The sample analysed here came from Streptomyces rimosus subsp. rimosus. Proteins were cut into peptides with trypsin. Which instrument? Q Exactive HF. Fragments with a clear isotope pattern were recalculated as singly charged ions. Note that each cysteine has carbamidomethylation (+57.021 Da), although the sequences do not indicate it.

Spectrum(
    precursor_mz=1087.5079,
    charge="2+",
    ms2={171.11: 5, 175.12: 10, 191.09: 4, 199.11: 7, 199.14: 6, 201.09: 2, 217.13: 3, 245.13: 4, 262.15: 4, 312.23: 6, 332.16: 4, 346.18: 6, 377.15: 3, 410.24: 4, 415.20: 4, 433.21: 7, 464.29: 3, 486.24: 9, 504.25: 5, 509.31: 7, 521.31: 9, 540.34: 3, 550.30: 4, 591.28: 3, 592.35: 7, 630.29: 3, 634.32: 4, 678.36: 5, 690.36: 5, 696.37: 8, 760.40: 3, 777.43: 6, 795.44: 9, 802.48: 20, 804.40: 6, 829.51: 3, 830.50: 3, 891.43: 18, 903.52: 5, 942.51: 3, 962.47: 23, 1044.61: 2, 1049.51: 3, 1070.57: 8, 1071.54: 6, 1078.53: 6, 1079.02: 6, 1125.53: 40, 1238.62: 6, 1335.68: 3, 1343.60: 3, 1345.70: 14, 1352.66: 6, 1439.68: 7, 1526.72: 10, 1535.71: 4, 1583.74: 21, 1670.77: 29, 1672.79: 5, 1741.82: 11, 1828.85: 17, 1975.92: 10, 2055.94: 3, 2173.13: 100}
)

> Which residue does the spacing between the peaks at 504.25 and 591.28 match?
Difference 87.03, in line with serine (S) (residue mass 87.03).

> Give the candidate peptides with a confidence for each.
TPFSASGSSNIYASNGGSNISR 99%

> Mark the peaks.
  171.11 a_2
  175.12 y_1
  199.11 b_2
  245.13 y_2-NH3
  262.15 y_2
  332.16 int PFS
  346.18 b_3
  415.20 b_4-H2O
  433.21 b_4
  486.24 b_5-H2O
  504.25 b_5
  591.28 b_6
  630.29 b_7-H2O
  690.36 y_7
  804.40 y_8
  891.43 y_9
  962.47 y_10
  1049.51 b_11
  1125.53 y_11
  1238.62 y_12
  1352.66 y_13
  1439.68 y_14
  1526.72 y_15
  1583.74 y_16
  1670.77 y_17
  1741.82 y_18
  1828.85 y_19
  1975.92 y_20
  2055.94 y_21-NH3

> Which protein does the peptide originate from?
Monoacyl phosphatidylinositol tetramannoside-binding protein LpqW (SRIMR7_23100, A0ABY3Z419), residues 468 to 489.

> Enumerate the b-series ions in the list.
b2, b3, b4, b5, b6 and b11.

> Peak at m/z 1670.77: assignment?
m/z 1670.77 is y_17: the last 17 residues (SGSSNIYASNGGSNISR), charge 1+.

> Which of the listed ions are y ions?
y1, y2, y7, y8, y9, y10, y11, y12, y13, y14, y15, y16, y17, y18, y19 and y20.